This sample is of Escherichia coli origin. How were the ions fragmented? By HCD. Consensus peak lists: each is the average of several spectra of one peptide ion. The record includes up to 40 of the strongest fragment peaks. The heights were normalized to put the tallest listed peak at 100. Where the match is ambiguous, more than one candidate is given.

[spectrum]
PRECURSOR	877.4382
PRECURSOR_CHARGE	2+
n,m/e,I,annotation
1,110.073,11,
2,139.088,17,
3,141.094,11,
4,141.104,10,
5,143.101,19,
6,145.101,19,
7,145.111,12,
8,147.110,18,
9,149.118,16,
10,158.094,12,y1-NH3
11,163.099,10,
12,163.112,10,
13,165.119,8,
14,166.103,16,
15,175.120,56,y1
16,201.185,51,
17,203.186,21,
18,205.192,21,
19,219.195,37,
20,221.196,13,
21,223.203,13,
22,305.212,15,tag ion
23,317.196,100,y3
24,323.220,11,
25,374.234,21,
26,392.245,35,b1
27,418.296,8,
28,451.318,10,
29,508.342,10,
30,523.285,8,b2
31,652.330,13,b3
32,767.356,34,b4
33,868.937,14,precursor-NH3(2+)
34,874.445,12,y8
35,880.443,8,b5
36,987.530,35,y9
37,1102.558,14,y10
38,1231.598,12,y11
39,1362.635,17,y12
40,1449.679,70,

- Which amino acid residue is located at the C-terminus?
  The residue is arginine (R).

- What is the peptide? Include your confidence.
  [+304.2054]-SMEDINNTIDAAR
Confidence: 99%